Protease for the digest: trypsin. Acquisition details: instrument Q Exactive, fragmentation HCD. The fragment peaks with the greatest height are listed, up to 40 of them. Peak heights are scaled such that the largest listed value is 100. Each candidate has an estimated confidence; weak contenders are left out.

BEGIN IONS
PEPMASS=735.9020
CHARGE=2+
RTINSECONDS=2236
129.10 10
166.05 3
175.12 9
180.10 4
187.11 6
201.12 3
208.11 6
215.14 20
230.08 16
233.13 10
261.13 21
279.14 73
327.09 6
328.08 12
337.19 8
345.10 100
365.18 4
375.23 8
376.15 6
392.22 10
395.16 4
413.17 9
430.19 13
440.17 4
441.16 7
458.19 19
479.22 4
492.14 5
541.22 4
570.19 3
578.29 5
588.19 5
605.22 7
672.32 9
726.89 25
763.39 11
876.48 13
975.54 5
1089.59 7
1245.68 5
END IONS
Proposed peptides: {"QPGVNVITTADSIR": "very high"}
Monoisotopic mass: 1469.7838 Da; Intensity explained: 20%; Bond coverage: 7 of 13; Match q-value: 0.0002; Order not shown by the fragments: Q1-P2, G3-V4, T8-D11, S12-I13
Fragment annotation:
- 175.12: y1
- 208.11: b2-H2O
- 365.18: b4-NH3
- 375.23: y3
- 479.22: b5-NH3
- 578.29: b6-NH3
- 726.89: parent-H2O²⁺
- 763.39: y7
- 876.48: y8
- 975.54: y9
- 1089.59: y10
- 1245.68: y12